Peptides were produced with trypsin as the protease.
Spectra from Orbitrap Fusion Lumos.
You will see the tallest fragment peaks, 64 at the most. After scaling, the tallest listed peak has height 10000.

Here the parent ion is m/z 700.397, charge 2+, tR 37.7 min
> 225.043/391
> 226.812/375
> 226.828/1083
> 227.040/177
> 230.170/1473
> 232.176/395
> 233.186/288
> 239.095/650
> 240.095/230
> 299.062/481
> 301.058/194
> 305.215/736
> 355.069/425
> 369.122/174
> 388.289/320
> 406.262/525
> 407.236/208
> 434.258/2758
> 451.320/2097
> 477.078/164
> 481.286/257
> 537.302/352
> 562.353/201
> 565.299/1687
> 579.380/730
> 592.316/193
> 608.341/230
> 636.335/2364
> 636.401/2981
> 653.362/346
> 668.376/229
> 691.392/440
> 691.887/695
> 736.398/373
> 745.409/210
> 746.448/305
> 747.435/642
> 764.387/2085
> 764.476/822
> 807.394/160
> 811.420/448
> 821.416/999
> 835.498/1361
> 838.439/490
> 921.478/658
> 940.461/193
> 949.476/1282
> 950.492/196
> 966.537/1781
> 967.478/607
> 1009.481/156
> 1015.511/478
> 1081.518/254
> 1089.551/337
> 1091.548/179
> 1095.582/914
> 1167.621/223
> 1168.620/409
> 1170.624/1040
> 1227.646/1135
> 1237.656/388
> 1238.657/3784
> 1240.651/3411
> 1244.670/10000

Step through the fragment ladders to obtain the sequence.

The neutral mass of the precursor (m/z 700.397, 2+) is 1398.779 Da.

Reading from the C-terminal end, the y series starts at water plus a proton (19.018):
y1 451.320: +432.302 = K(+304.21)
y2 579.380: +128.060 = Q
y3 636.401: +57.021 = G
y5 835.498: +199.097 = a gap consistent with A + Q
y6 966.537: +131.039 = M
Last y -> MH+ (whole peptide): 433.25 = E with the terminal +304.21

b ladder from the N-terminus, baseline proton = 1.007:
b1 434.258: +433.251 = E with the terminal +304.21
b2 565.299: +131.041 = M
b3 636.335: +71.036 = A
b4 764.387: +128.052 = Q
b5 821.416: +57.029 = G
b6 949.476: +128.060 = Q
What is left from the last b ion to MH+ less water: 432.30 = K(+304.21)

The match is the peptide [TMTpro]-EMAQGQK[TMTpro]. Its calculated mass is 1398.779 Da.

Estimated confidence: very strong
Explained peaks:
305.215,tag ion
406.262,a1
434.258,b1
451.320,y1
537.302,a2
562.353,y2-NH3
565.299,b2
579.380,y2
608.341,a3
636.335,b3
636.401,y3
691.392,precursor-H2O 2+
691.887,precursor-NH3 2+
736.398,a4
746.448,y4-H2O
747.435,y4-NH3
764.387,b4
821.416,b5
835.498,y5
921.478,a6
949.476,b6
966.537,y6